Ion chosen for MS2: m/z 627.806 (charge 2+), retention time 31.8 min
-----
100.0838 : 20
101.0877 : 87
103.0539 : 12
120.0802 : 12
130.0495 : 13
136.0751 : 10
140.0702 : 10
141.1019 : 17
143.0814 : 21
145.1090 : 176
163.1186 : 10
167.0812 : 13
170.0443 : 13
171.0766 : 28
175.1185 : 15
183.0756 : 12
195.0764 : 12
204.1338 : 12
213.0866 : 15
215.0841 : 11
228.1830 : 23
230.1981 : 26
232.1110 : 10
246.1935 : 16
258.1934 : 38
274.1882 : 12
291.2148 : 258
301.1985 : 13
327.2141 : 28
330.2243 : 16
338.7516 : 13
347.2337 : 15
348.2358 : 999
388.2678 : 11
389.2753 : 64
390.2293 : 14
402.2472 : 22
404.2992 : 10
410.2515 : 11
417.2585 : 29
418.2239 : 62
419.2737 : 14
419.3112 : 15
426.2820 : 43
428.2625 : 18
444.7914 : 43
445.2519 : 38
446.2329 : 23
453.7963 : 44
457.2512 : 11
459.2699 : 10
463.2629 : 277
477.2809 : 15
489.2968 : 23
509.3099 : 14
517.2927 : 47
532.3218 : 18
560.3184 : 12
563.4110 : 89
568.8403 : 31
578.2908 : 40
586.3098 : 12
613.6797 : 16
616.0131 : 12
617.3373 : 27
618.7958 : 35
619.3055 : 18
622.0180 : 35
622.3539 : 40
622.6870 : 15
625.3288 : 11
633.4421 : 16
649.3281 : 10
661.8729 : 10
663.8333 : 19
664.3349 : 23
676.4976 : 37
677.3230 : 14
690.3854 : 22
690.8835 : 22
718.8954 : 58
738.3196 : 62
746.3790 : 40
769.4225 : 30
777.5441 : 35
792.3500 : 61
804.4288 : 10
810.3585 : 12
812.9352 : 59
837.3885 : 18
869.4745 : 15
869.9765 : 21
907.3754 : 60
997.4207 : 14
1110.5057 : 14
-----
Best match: (+144.10)-IC(+57.02)VC(+57.02)DN(+0.98)GK(+144.10) - 99%
Modified residues: an iTRAQ 4-plex tag on the N-terminus, carbamidomethylation on C2, carbamidomethylation on C4, deamidation on N6 and an iTRAQ 4-plex tag on K8
Chemical formula: C45[13C]6H87N13[15N]2O17S2
Share of listed intensity explained: 59%
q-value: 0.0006
From protein: Collagen alpha-1(I) chain (COL1A1, P02452)
Position in protein: 60-67
Species: Homo sapiens
Observed mass: 1253.597 Da
Stretches of unproven order: none
Fragment annotation:
  291.2148 y1
  348.2358 y2
  463.2629 y3
  578.2908 y4
  738.3196 y5
  837.3885 y6
  997.4207 y7
  258.1934 b1
  418.2239 b2
  517.2927 b3
  677.3230 b4
  792.3500 b5
  907.3754 b6
  274.1882 y1-NH3
  330.2243 y2-H2O
  445.2519 y3-H2O
  446.2329 y3-NH3
  230.1981 a1
  390.2293 a2
  489.2968 a3
  649.3281 a4
  618.7958 precursor-H2O++
  145.1090 intact tag

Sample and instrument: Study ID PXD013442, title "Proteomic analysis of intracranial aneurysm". The origin of the sample is Homo sapiens. Enzyme: trypsin. The instrument was LTQ Orbitrap, and the fragmentation method was HCD.